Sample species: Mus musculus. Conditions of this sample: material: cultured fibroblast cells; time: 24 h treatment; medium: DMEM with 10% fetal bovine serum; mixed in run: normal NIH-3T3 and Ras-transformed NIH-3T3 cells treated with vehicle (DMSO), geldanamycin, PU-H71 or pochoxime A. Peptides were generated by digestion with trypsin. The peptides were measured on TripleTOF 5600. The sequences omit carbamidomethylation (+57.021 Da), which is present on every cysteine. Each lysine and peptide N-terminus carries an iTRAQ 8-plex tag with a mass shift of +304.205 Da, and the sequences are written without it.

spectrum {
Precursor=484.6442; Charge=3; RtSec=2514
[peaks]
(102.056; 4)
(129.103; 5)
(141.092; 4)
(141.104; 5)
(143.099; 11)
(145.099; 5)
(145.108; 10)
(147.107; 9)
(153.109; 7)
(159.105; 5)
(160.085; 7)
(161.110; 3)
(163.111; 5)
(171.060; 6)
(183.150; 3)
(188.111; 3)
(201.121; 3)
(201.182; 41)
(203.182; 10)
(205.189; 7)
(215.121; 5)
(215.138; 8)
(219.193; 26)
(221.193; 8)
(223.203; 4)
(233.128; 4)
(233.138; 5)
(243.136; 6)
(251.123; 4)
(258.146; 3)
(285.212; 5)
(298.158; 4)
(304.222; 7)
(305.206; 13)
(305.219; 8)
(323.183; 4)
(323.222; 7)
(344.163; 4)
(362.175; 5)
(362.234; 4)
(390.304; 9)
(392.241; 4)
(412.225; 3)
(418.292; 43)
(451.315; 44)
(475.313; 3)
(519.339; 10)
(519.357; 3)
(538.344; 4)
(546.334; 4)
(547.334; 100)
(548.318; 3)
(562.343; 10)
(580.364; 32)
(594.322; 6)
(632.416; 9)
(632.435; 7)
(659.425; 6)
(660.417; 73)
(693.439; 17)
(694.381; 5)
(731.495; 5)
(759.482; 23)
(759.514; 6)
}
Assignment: LELVLEK (90%); else LELVIEK (5%)
Elemental formula: C53[13C]14H118N14[15N]2O18 | Theoretical neutral mass: 1450.9220 Da | Mass error: -7.8 ppm | Share of listed intensity explained: 46% | Observed mass: 1450.911 Da | Order not fixed by the main ion series: L5-E6
Marked peaks (top candidate): b1 at 418.292; y1 at 451.315; a2 at 519.339; b2 at 547.334; y2-H2O at 562.343; a3 at 632.416; b3 at 660.417; y3 at 693.439; a4 at 731.495; b4 at 759.482